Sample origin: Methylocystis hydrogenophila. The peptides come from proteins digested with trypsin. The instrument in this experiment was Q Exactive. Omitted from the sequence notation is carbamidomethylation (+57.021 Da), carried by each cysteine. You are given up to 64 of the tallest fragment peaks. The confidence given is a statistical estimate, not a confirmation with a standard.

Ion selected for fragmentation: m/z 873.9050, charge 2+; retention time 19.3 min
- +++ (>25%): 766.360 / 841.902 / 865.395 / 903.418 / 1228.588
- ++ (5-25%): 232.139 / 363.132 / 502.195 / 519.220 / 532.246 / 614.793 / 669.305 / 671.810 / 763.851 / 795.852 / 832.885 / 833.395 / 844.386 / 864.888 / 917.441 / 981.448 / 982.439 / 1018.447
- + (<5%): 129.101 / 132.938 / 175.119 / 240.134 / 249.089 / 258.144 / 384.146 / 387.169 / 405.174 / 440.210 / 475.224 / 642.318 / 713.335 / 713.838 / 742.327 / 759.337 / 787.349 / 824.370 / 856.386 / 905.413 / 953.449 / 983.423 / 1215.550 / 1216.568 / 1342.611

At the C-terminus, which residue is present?
Arginine (R)

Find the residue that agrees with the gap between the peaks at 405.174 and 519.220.
A residue mass of 114.043, that of asparagine (N), matches the observed gap of 114.046.

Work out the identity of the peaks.
prec-CH4SO^2 (841.902) | y_8 (766.360) | y_9 (903.418) | y_12 (1228.588) | prec-NH3^2 (865.395) | y_12^2 (614.793) | b_9 (981.448) | y_6 (532.246) | y_10 (1018.447) | prec-H2O^2 (864.888) | y_15^2 (795.852) | y_2 (232.139) | b_8 (844.386) | y_13^2 (671.810) | b_5-NH3 (502.195) | y_7 (669.305) | y_15-CH4SO^2 (763.851) | int TM[+15.9949]N (363.132) | b_9-CH4SO (917.441) | b_5 (519.220) | y_5 (475.224) | y_13 (1342.611) | b_3 (258.144) | y_1 (175.119) | int NPID (440.210) | a_9 (953.449) | int TM[+15.9949] (249.089) | b_11 (1215.550) | y_15-NH3^2 (787.349) | b_3-H2O (240.134) | a_2 (129.101) | b_4 (405.174) | b_4-H2O (387.169)

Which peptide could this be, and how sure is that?
GVTM[+15.9949]NPIDHPHGGGEGR (high, 99%)

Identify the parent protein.
Large ribosomal subunit protein uL2 (rplB, A0A9W6GWY5, Methylocystis echinoides), residues 222 to 238; the same sequence is also encoded elsewhere (other genes: 1).

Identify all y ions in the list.
y1, y2, y5, y6, y7, y8, y9, y10, y12, y13 and y15.